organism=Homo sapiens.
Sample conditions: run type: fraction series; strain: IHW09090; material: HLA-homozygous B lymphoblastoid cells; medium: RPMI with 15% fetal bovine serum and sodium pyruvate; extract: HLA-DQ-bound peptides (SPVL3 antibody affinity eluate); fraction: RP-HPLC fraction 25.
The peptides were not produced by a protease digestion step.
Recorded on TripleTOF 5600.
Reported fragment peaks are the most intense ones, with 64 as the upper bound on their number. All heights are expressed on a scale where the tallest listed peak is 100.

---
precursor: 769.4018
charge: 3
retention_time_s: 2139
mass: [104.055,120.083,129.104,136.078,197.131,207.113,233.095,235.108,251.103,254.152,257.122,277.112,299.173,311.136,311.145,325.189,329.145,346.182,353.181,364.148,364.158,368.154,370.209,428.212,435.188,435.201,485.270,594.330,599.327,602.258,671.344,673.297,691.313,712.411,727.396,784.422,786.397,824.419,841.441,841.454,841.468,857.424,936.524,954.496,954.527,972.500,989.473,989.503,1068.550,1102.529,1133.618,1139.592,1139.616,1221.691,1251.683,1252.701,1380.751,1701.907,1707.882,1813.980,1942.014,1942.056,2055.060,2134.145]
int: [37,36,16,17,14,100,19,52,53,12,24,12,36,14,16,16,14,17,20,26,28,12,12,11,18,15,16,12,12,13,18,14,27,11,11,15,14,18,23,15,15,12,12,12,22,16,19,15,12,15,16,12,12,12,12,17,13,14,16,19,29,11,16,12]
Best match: SFEAQGALANIAVDKANLEIMT
Probability: 90%
Also possible: none found
PTMs: none | Elemental formula: C100H164N26O34S | Calculated mass: 2305.1624 Da | Bonds covered: 9 of 21 | Source protein: HLA class II histocompatibility antigen, DR alpha chain (HLA-DRA, P01903) | Protein positions: 78-99 | Order not shown by the fragments: S1-F2, Q5-A7, L8-N10, V13-L18, E19-I20, M21-T22
Peak labels: imm(M) 104.055, imm(F) 120.083, a2 207.113, y2-H2O 233.095, b2 235.108, y2 251.103, internal AQG 257.122, internal LAN 299.173, internal EAQ-H2O 311.136, internal EAQ 329.145, y3-H2O 346.182, b3 364.148, internal QGAL 370.209, internal ANLE 428.212, b4 435.188, b6-H2O 602.258, b7-H2O 673.297, b7 691.313, b8-H2O 786.397, b9-H2O 857.424, y18 2+ 936.524, b10 989.473, b11 1102.529, y10 1133.618, b18 1813.980, y20-NH3 2055.060